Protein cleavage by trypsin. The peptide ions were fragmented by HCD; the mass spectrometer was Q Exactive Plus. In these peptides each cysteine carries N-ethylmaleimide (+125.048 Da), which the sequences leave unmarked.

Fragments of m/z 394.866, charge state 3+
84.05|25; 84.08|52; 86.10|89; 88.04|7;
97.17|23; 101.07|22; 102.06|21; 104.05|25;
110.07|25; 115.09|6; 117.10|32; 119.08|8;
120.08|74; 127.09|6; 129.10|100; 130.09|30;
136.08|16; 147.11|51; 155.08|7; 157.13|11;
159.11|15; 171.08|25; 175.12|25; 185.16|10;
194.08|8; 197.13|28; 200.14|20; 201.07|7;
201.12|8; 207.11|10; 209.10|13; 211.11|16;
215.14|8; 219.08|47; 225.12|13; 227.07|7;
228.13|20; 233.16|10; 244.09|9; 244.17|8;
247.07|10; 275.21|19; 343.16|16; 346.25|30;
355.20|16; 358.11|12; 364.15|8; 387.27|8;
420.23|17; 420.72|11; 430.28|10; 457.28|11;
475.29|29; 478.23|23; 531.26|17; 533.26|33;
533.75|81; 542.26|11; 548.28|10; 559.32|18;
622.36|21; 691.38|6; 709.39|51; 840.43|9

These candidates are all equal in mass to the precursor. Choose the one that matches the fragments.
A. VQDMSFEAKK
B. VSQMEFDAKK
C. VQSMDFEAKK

Option A: VQDMSFEAKK.

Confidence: 99%
Explained peaks: 147.11 y1 +K, 275.21 y2 +K, 346.25 y3 +A, 475.29 y4 +E, 622.36 y5 +F, 709.39 y6 +S, 355.20 y6²⁺, 840.43 y7 +M, 420.72 y7²⁺, 478.23 y8²⁺ +D, 542.26 y9²⁺ +Q, 228.13 b2 +VQ, 343.16 b3 +D, 129.10 y1-H2O, 130.09 y1-NH3, 457.28 y4-H2O, 691.38 y6-H2O, 533.26 y9-H2O²⁺, 533.75 y9-NH3²⁺, 211.11 b2-NH3, 200.14 a2, 201.07 int. MS-H2O, 219.08 int. MS, 244.09 int. QD, 247.07 int. DM, 364.15 int. SFE, 84.05 imm. E-H2O, 84.08 imm. K-NH3, 88.04 imm. D, 101.07 imm. Q, 102.06 imm. E, 104.05 imm. M, 120.08 imm. F